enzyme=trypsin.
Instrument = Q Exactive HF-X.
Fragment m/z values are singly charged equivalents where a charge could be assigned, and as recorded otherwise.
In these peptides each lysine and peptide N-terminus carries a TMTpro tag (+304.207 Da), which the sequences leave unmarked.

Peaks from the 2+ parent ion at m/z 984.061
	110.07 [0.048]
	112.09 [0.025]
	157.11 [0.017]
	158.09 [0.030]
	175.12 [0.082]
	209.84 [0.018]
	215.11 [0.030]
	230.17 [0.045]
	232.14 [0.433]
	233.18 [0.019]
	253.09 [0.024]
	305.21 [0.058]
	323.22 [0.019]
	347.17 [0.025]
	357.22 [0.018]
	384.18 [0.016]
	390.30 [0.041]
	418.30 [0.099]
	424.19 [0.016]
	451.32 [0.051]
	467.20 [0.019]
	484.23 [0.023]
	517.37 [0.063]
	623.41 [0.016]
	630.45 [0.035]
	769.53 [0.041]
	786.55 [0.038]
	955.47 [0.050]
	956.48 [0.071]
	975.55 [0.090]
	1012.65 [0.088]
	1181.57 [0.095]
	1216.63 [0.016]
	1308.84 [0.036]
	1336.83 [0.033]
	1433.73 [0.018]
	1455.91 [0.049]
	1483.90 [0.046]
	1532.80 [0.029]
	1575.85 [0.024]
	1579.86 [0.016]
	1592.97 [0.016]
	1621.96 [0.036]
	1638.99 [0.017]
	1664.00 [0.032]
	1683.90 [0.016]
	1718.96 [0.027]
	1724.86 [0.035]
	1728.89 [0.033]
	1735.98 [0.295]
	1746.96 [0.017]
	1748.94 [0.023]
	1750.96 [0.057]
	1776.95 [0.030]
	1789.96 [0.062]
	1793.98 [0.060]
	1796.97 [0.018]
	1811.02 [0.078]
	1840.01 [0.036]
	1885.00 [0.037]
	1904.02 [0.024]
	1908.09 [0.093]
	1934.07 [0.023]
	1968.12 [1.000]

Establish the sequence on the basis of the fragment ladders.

At charge 2+, a precursor m/z of 984.061 gives a neutral mass of 1966.107 Da.

y series, C-terminal end first, starting from the mass of water plus a proton (19.018):
y1 175.12: +156.10 = R
y2 232.14: +57.02 = G
y3 347.17: +115.03 = D
y4 484.23: +137.06 = H
y(n) 955.47: +471.24 = an unread stretch
y(n) 1181.57: +226.10 = tentatively E + P, order unknown
Subtract the last y ion from the whole peptide (MH+): 785.54 = an unread stretch

Take a proton (1.007) as the start and read the b series from the N-terminus:
b1 418.30: +417.29 = L/I with the terminal +304.21
b2 517.37: +99.07 = V
b3 630.45: +113.08 = L/I
b4 786.55: +156.10 = R
b6 1012.65: +226.10 = tentatively E + P, order unknown
b(n) 1336.83: +324.18 = an unread stretch
b(n) 1483.90: +147.07 = F
b(n) 1735.98: +252.08 = tentatively D + H, order unknown
Delta mass, final b ion to full peptide (MH+ minus water): 213.12 = tentatively G + R, or N + V, order unknown

What the steps support is LVLR[226.10 Da][324.18 Da]FHDGR; they leave the rest open. Read L as L or I.

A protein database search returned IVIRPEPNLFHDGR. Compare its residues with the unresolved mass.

226.10 Da is PE, whose residues add up to 226.095.
324.18 Da is PNL, whose residues add up to 324.180.
Its calculated mass is 1966.107 Da, and the precursor gives 1966.107.

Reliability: 99%
Peak labels:
m/z 110.07: imm(H)
m/z 112.09: imm(R-17)
m/z 157.11: y1-18
m/z 158.09: y1-17
m/z 175.12: y1
m/z 215.11: y2-17
m/z 232.14: y2
m/z 253.09: int(HD)
m/z 305.21: whole tag
m/z 347.17: y3
m/z 390.30: a1
m/z 418.30: b1
m/z 467.20: y4-17
m/z 484.23: y4
m/z 517.37: b2
m/z 630.45: b3
m/z 769.53: b4-17
m/z 786.55: b4
m/z 955.47: y8
m/z 975.55: parent-17^2
m/z 1012.65: b6
m/z 1181.57: y10
m/z 1308.84: a9
m/z 1336.83: b9
m/z 1433.73: y12-17
m/z 1455.91: a10
m/z 1483.90: b10
m/z 1532.80: y13-17
m/z 1718.96: b12-17
m/z 1735.98: b12